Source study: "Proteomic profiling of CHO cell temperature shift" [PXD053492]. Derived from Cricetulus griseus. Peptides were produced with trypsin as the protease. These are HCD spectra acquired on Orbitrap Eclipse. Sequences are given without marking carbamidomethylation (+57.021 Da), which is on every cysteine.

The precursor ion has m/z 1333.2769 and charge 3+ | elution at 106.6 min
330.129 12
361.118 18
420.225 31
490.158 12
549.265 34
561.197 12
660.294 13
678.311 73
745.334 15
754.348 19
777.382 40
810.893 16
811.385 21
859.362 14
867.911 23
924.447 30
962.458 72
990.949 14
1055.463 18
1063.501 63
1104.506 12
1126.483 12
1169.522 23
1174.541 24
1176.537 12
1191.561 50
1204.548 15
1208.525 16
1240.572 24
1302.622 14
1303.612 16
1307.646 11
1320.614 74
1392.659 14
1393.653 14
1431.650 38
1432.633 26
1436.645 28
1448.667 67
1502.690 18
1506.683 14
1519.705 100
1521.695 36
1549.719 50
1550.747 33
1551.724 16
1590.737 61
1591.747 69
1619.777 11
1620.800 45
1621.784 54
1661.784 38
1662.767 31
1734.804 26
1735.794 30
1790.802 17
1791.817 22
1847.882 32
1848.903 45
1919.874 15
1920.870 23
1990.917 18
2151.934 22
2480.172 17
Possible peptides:
1. LDPQLQLHCSDEIANLCAEEAAAQEQTGQVEECLK	confident, 99%
Formula: C164H265N47O63S3 | Mass error: -1.3 ppm | Matched intensity: 70% | Bonds covered: 20 of 34 | Precursor neutral mass: 3996.809 Da | Stretches of unproven order: L1-E12, G28-Q29, C33-K35
Interpreted peaks: 330.129 (int AEE); 361.118 (int CAE); 420.225 (y_3); 490.158 (int CAEE); 549.265 (y_4); 660.294 (y_5-H2O); 678.311 (y_5); 777.382 (y_6); 810.893 (b_14++); 867.911 (b_15++); 924.447 (b_16++); 962.458 (y_8); 1063.501 (y_9); 1104.506 (b_19++); 1174.541 (y_10-NH3); 1191.561 (y_10); 1204.548 (b_21++); 1302.622 (y_11-H2O); 1320.614 (y_11); 1431.650 (y_12-NH3); 1436.645 (b_12); 1448.667 (y_12); 1502.690 (y_13-NH3); 1519.705 (y_13); 1549.719 (b_13); 1590.737 (y_14); 1591.747 (y_14 isotope); 1620.800 (b_14); 1661.784 (y_15); 1734.804 (b_15); 1735.794 (b_15 isotope); 1790.802 (y_16); 1791.817 (y_16 isotope); 1847.882 (b_16); 1919.874 (y_17); 1920.870 (y_17 isotope); 1990.917 (y_18)